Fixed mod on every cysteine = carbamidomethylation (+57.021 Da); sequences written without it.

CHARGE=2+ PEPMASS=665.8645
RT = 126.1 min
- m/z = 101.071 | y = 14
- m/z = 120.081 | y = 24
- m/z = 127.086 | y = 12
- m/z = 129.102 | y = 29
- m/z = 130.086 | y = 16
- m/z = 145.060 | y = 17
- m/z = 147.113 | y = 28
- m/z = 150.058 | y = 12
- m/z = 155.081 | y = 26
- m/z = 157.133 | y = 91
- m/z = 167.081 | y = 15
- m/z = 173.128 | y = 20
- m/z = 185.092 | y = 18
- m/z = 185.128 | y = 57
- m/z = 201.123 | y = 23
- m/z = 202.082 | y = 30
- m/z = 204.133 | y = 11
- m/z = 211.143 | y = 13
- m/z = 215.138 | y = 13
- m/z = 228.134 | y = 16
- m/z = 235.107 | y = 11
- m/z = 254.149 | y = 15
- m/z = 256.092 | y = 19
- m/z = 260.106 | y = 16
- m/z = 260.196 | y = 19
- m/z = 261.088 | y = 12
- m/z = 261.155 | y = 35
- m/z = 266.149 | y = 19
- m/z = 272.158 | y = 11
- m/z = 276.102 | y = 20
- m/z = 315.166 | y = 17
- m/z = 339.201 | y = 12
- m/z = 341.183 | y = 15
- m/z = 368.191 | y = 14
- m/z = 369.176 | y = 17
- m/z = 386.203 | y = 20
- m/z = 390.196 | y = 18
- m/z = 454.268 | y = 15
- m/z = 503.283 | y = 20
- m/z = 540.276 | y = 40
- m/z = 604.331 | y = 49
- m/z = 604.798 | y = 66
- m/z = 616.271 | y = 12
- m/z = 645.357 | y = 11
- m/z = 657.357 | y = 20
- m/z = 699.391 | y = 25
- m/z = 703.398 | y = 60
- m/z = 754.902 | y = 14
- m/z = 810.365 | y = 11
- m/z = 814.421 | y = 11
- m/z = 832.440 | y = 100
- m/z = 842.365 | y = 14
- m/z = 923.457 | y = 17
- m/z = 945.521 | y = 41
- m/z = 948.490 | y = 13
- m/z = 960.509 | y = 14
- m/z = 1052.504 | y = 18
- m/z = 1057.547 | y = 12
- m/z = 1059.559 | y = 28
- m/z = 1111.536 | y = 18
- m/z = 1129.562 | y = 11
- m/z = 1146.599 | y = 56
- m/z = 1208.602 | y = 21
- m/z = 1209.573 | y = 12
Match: ALSNLEVTLEGGK
P(correct): 0.99
Mods: none; Formula: C57H99N15O21; Theoretical neutral mass: 1329.7140 Da; Precursor error: +0.3 ppm; Protein: Fermitin family homolog 1 (FERMT1, Q9BQL6); Position in protein: 346-358
Fragment annotation:
m/z 129.102: y1-H2O
m/z 130.086: y1-NH3
m/z 147.113: y1
m/z 157.133: a2
m/z 173.128: int LS-CO
m/z 185.128: b2
m/z 201.123: int LS
m/z 202.082: int SN
m/z 204.133: y2
m/z 215.138: int TL
m/z 228.134: int NL
m/z 254.149: b3-H2O
m/z 261.155: y3
m/z 272.158: b3
m/z 315.166: int LSN
m/z 368.191: b4-H2O
m/z 369.176: b4-NH3
m/z 386.203: b4
m/z 390.196: y4
m/z 503.283: y5
m/z 604.331: y6
m/z 657.357: parent-NH3²⁺
m/z 703.398: y7
m/z 814.421: y8-H2O
m/z 832.440: y8
m/z 945.521: y9
m/z 1059.559: y10
m/z 1129.562: y11-NH3
m/z 1146.599: y11

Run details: Organism(s): Homo sapiens. The fragments were produced by HCD.